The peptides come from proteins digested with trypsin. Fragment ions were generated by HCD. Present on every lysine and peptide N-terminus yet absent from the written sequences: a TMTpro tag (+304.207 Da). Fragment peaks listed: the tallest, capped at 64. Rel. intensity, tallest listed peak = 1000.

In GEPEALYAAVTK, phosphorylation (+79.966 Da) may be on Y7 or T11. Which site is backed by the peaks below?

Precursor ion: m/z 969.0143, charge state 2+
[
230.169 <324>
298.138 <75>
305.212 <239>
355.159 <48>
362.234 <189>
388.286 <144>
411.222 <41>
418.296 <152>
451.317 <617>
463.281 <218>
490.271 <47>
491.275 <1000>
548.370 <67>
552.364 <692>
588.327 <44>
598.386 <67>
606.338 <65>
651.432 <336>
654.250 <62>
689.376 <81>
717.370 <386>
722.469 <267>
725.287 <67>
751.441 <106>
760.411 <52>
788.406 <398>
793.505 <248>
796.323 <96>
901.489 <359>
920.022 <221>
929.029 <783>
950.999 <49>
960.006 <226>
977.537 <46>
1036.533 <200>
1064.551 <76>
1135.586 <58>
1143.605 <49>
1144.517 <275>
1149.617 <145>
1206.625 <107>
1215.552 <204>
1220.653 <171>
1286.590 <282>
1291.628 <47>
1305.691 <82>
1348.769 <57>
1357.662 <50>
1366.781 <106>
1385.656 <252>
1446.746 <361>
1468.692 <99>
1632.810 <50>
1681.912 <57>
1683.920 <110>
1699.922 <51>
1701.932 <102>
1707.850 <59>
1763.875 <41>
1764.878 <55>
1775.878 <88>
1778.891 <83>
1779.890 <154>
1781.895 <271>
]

It sits on Y7: GEPEALY(ph)AAVTK. Judged by y2 at 552.364, y3 at 651.432 and b9 at 1286.590, the fit is to Y7 and not to T11.

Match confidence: 0.99
Fragment matches:
451.317	y1
552.364	y2
651.432	y3
722.469	y4
793.505	y5
1036.533	y6
1149.617	y7
1220.653	y8
1446.746	y10
362.234	b1
491.275	b2
588.327	b3
717.370	b4
788.406	b5
901.489	b6
1144.517	b7
1215.552	b8
1286.590	b9
1385.656	b10
1468.692	b11-18
463.281	a2
689.376	a4
760.411	a5
1357.662	a10
920.022	precursor-98(2+)
960.006	precursor-18(2+)
298.138	internal PEA
411.222	internal PEAL
654.250	internal PEALY(ph)
725.287	internal PEALY(ph)A
305.212	cleaved tag